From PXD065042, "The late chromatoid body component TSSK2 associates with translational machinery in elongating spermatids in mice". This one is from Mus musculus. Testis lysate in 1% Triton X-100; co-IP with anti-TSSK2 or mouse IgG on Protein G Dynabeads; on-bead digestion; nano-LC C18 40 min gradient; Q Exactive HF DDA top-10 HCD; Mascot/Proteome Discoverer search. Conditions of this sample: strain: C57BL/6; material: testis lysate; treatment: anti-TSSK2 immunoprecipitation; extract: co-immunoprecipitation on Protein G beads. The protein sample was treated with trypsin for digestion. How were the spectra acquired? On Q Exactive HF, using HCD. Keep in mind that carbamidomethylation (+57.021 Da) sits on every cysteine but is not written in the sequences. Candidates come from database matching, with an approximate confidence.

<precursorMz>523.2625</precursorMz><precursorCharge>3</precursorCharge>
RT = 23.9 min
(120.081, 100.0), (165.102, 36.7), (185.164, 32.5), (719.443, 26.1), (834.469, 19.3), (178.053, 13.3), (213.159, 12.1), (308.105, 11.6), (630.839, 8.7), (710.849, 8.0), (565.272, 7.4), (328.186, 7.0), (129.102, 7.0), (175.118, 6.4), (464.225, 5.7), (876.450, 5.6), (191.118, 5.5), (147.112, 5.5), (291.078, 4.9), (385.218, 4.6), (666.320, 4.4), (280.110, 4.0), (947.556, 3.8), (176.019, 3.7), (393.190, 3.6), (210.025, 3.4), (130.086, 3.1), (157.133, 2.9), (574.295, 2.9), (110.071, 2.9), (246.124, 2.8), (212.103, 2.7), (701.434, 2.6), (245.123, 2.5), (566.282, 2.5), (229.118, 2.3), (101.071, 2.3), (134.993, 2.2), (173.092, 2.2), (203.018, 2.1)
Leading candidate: FCLDRPLTTAMSR 99%
Modifications: only the fixed ones
Matched intensity: 47%
Bond coverage: 9 of 12
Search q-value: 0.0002
Source protein: Splicing factor proline/glutamine rich (polypyrimidine tract binding protein associated) (Sfpq, A0A991ENV6)
Protein positions: 12-24
Peak annotations: y1 at 175.118; y3 at 393.190; y4 at 464.225; y5 at 565.272; y6 at 666.320; y8 at 876.450; y10^2 at 574.295; y11^2 at 630.839; y12^2 at 710.849; b2 at 308.105; y2-17 at 245.123; a2 at 280.110; internal TA at 173.092; internal LD at 229.118; internal LDR at 385.218; F immonium at 120.081
Probably mixed in: VLDPSKFLK (2+, m/z 523.82): y1 at 147.112; b2 at 213.159; b3 at 328.186; y6 at 719.443; y7 at 834.469; y8 at 947.556